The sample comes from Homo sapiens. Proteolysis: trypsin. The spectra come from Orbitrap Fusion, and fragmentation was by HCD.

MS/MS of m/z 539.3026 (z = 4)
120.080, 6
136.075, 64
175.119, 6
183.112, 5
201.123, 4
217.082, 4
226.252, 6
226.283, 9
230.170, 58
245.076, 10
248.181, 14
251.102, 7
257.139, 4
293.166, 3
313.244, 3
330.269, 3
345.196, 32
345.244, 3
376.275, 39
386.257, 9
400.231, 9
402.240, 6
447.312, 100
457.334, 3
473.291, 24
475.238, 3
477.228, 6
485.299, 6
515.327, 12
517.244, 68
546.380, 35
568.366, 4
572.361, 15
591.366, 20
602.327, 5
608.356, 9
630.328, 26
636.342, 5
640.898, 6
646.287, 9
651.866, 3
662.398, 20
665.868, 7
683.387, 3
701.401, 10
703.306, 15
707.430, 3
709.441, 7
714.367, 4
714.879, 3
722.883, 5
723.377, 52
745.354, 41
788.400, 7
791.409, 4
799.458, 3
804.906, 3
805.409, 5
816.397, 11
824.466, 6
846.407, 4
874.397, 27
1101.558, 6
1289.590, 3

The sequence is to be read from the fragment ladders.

With a charge of 4+, the precursor at m/z 539.3026 amounts to 2153.181 Da as a neutral molecule.

y ladder, starting at 19.018 for water plus a proton, read from the C-terminus:
y1 376.275: +357.257 = K(+229.16)
y2 447.312: +71.037 = A
y3 546.380: +99.068 = V
y4 709.441: +163.061 = Y
y5 824.466: +115.025 = D
Beyond the last y ion, up to the whole peptide (MH+): 1329.72 = a stretch that the mass alone does not identify

b series | from N-terminus | start H+ (1.007):
b1 345.196: +344.189 = a mass that would fit D, after taking off the terminal +229.16
b3 517.244: +172.048 = a gap that fits D + G (order open)
b4 630.328: +113.084 = L/I
b5 745.354: +115.026 = D
b6 874.397: +129.043 = E

Between the cleavages of b 874.397 and y 824.466, by the precursor mass: 456.33 = a gap that fits K(+229.16) + V (order open)

Reading, N- to C-terminus: <gap 344.189><gap 172.048>LDE<gap 456.33>DYVAK[TMT6plex] (unresolved stretches are given as masses). Any L could be I.

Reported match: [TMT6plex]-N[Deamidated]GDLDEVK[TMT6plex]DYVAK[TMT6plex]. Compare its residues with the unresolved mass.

- [TMT6plex]-N[Deamidated]: calculated 344.190, observed 344.189
- GD: calculated 172.048, observed 172.048
- VK[TMT6plex]: calculated 456.326, observed 456.33
The whole peptide comes to 2153.182 Da, against 2153.181 measured.

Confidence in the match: confident, 99%
Fragment matches: {"136.075": "immonium Y", "217.082": "internal DE-28", "230.170": "intact tag", "245.076": "internal DE", "345.196": "b1", "376.275": "y1", "447.312": "y2", "457.334": "internal VK[TMT6plex]", "473.291": "internal K[TMT6plex]D", "517.244": "b3", "546.380": "y3", "572.361": "internal VK[TMT6plex]D", "591.366": "y6^2", "630.328": "b4", "640.898": "y7^2", "665.868": "b8^2", "701.401": "internal DEVK[TMT6plex]", "709.441": "y4", "714.367": "b9-18^2", "723.377": "b9^2", "745.354": "b5", "804.906": "b10^2", "805.409": "b10^2 13C", "824.466": "y5", "846.407": "a6", "874.397": "b6"}